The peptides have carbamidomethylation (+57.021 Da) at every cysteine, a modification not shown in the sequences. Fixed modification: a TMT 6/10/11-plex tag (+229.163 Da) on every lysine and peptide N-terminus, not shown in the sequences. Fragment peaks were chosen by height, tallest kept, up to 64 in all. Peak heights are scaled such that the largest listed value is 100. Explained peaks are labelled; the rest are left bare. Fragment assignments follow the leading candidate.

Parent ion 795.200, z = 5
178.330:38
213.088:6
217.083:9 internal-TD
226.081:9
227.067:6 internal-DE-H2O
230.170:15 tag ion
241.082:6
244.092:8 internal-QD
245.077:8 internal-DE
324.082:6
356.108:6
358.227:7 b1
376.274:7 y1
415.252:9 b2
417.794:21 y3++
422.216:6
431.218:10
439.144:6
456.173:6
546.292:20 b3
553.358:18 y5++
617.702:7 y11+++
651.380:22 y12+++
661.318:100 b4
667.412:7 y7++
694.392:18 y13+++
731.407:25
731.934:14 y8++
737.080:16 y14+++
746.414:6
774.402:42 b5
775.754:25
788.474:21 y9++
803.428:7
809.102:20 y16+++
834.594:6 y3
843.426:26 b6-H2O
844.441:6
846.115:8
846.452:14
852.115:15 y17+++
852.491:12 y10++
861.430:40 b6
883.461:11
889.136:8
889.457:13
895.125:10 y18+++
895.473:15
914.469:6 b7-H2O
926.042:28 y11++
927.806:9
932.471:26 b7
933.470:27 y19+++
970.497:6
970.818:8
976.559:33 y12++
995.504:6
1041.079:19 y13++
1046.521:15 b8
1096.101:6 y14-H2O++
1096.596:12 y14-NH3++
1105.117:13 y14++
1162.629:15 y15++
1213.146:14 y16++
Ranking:
1. QGMDLSANQDEETDQETFQLEIDRDTKK | high, 99%
Elemental formula: C158[13C]12H274N41[15N]3O62S
Explained intensity: 73%
Organism: Homo sapiens
Neutral mass: 3970.964 Da
Order not fixed by the main ion series: I22-D23, R24-D25, T26-K27

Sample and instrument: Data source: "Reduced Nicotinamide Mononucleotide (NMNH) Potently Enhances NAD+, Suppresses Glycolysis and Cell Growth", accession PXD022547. Organism: Homo sapiens. Recorded for this sample: material: cultured cells. The proteins had been digested by trypsin. The spectra come from Orbitrap Fusion Lumos, and fragmentation was by HCD.